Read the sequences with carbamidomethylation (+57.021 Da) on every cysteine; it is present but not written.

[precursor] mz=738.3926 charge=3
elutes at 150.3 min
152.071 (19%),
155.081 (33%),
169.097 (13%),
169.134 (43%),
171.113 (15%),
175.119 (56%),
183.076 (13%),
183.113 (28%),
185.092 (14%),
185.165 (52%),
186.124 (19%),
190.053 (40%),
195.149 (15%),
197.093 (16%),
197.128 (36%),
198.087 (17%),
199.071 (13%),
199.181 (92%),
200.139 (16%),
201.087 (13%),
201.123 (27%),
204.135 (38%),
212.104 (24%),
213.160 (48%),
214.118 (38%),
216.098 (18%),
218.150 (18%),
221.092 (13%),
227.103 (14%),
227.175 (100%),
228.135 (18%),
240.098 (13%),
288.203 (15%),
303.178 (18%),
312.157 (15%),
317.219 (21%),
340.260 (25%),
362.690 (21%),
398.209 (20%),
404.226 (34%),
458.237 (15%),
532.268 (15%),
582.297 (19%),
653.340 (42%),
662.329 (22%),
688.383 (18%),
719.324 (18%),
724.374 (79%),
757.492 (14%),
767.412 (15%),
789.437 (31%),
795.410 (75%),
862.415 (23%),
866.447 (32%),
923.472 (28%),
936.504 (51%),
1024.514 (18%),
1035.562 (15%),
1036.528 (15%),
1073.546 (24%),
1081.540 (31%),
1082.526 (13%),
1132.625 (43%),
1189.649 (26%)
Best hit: (+26)-RGEAAAAAAAGTGPVFTLEEVAK, probability 0.60
Observed mass: 2212.156 Da
Assignments:
  198.087 int. GTG-18
  200.139 y2-18
  201.123 y2-17
  212.104 b4-17^2
  214.118 int. AAA
  216.098 int. GTG
  218.150 y2
  317.219 y3
  362.690 b8^2
  398.209 b9^2
  532.268 b13-18^2
  582.297 b6
  653.340 b7
  688.383 y6
  724.374 b8
  767.412 a9
  789.437 y7
  795.410 b9
  866.447 b10
  923.472 b11
  936.504 y8
  1024.514 b12
  1035.562 y9
  1081.540 b13
  1132.625 y10
  1189.649 y11

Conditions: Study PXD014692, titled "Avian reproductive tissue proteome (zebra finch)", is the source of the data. Species sampled: Taeniopygia guttata. Sample details: run type: fraction series; extract: RIPA buffer protein extract, SDS-PAGE in-gel tryptic digest. Proteins were subjected to digestion with trypsin. The fragmentation method was HCD, and the measurements were made on Q Exactive.